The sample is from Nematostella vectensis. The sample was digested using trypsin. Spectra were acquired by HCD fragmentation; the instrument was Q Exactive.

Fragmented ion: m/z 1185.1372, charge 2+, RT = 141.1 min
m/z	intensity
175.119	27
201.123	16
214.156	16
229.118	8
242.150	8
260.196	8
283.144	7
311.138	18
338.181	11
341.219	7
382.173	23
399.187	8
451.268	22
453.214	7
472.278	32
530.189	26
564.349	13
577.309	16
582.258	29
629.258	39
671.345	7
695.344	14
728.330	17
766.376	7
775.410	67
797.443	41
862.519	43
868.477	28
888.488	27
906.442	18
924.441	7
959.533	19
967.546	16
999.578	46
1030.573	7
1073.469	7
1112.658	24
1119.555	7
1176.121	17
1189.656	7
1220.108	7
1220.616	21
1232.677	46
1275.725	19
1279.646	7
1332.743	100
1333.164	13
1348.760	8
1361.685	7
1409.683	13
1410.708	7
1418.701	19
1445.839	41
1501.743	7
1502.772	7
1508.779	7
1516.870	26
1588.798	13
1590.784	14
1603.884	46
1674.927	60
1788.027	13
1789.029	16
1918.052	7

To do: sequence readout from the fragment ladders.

The precursor m/z of 1185.1372 at charge 2+ translates to a neutral mass of 2368.260 Da.

The y series goes from the C-terminus, and its starting value is water plus a proton (19.018):
y1 175.119: +156.101 = R
y2 338.181: +163.062 = Y
y3 451.268: +113.087 = L/I
y4 564.349: +113.081 = L/I
y? 862.519: +298.170 = a gap that this step does not resolve
y? 999.578: +137.059 = H
y? 1112.658: +113.080 = L/I
y? 1275.725: +163.067 = Y
y? 1332.743: +57.018 = G
y? 1445.839: +113.096 = L/I
y? 1516.870: +71.031 = A
y? 1603.884: +87.014 = S
y? 1674.927: +71.043 = A
y? 1788.027: +113.100 = L/I
Remainder from the last y ion to MH+: 581.24 = a gap that this step does not resolve

Beginning at a proton (1.007), read the b ions from the N-terminus:
b2 311.138: +310.131 = a gap that may be F + Y (this step gives no order)
b3 382.173: +71.035 = A
b4 453.214: +71.041 = A
b5 582.258: +129.044 = E
b6 695.344: +113.086 = L/I
b7 766.376: +71.032 = A
b9 924.441: +158.065 = a gap that may be A + S, or G + T (this step gives no order)

Putting the steps together: (310.131 Da)AAELASALGYLH(298.170 Da)LLYR. This is not a full sequence. Leu and Ile weigh the same, so both are written L.

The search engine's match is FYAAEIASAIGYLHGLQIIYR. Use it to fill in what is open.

FY weighs 310.132, for the gap of 310.131.
GLQ weighs 298.164, for the gap of 298.170.
Its calculated mass is 2368.258 Da, and the precursor gives 2368.260.

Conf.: 99%
Identified fragments: {"y(1)": 175.119, "y(2)": 338.181, "y(3)": 451.268, "y(4)": 564.349, "y(7)": 862.519, "y(8)": 999.578, "y(9)": 1112.658, "y(10)": 1275.725, "y(11)": 1332.743, "y(12)": 1445.839, "y(13)": 1516.870, "y(14)": 1603.884, "y(15)": 1674.927, "y(16)": 1788.027, "b(2)": 311.138, "b(3)": 382.173, "b(4)": 453.214, "b(5)": 582.258, "b(6)": 695.344, "b(7)": 766.376, "b(9)": 924.441, "b(9)-18": 906.442, "a(2)": 283.144, "parent-18^2+": 1176.121, "LQ-28 internal": 214.156, "LQ internal": 242.150, "y(16) isotope": 1789.029}